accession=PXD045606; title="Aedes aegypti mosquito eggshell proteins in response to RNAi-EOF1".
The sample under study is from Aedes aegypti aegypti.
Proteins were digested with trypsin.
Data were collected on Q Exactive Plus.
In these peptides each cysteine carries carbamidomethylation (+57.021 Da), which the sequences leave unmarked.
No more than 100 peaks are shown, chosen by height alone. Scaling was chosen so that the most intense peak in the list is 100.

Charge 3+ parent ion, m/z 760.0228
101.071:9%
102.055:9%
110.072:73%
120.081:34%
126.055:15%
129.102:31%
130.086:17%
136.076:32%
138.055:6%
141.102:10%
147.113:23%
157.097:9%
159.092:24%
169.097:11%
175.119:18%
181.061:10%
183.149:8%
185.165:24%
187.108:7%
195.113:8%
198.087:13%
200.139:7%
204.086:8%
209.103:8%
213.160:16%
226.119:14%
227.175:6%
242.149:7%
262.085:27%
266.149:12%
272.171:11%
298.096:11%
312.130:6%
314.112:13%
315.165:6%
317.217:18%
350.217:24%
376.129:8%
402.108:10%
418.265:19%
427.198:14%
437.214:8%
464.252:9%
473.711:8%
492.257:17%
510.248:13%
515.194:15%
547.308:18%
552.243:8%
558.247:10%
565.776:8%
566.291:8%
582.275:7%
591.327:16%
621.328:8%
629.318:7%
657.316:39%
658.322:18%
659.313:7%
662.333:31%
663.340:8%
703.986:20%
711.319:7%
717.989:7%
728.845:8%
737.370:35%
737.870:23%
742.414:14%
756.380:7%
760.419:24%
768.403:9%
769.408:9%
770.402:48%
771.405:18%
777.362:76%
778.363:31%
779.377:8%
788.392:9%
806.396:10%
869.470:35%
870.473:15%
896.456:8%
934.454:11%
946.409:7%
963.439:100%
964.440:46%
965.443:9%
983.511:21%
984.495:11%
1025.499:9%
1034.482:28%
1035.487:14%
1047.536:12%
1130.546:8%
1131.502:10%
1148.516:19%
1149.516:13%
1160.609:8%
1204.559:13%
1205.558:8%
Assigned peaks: 147.113 = y(1)+ +K; 317.217 = y(3)+ +GI; 418.265 = y(4)+ +T; 547.308 = y(5)+ +E; 662.333 = y(6)+ +D; 777.362 = y(7)+ +D; 963.439 = y(8)+ +W; 1034.482 = y(9)+ +A; 1148.516 = y(10)+ +N; 213.160 = b(2)+ +LV; 350.217 = b(3)+ +H; 510.248 = b(4)+ +C; 657.316 = b(5)+ +F; 770.402 = b(6)+ +L; 869.470 = b(7)+ +V; 983.511 = b(8)+ +N; 492.257 = b(8)++; 1130.546 = b(9)+ +M[Oxidation]; 565.776 = b(9)++; 129.102 = y(1)-H2O+; 130.086 = y(1)-NH3+; 946.409 = y(8)-NH3+; 473.711 = y(8)-NH3++; 1131.502 = y(10)-NH3+; 185.165 = a(2)+; 629.318 = a(5)+; 262.085 = int NM[Oxidation]; 298.096 = int HC; 376.129 = int NM[Oxidation]N; 558.247 = int HCFL; 102.055 = imm(E); 110.072 = imm(H); 120.081 = imm(F); 159.092 = imm(W); 658.322 = b(5)+ isotope; 663.340 = y(6)+ isotope; 771.405 = b(6)+ isotope; 778.363 = y(7)+ isotope; 870.473 = b(7)+ isotope; 964.440 = y(8)+ isotope; 965.443 = y(8)+ 2nd isotope; 1035.487 = y(9)+ isotope; 1149.516 = y(10)+ isotope
Hits:
- LVHCFLVNM[Oxidation]NAWDDETGIK | 0.99
Formula: C100H152N26O31S2
Calculated mass: 2277.0558 Da
Precursor mass error: -4.1 ppm
Backbone bonds with an ion: 16 of 18
Stretches of unproven order: L1-V2, G17-I18